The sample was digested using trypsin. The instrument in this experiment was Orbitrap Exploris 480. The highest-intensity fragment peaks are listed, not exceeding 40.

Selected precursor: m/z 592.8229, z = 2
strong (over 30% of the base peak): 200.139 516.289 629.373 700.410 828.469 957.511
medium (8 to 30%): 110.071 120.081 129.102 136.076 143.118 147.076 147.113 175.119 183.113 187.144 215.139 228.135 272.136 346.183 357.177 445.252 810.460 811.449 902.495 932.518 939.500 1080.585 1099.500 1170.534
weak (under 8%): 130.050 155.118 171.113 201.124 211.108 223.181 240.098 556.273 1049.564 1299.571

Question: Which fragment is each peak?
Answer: y1+ +R = 175.119, y3+ +GN = 346.183, y4+ +V = 445.252, y5+ +A = 516.289, y6+ +L = 629.373, y7+ +A = 700.410, y8+ +Q = 828.469, y9+ +E = 957.511, b2+ +NL = 228.135, b3+ +E = 357.177, b5+ +QA = 556.273, y2-NH3+ = 272.136, y8-NH3+ = 811.449, y9-H2O+ = 939.500, b2-NH3+ = 211.108, a2+ = 200.139, internal AV-CO = 143.118, internal AV = 171.113

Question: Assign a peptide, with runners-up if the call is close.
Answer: NLEQALAVGNR
Confidence in the match: 99%

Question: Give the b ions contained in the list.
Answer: b2, b3 and b5.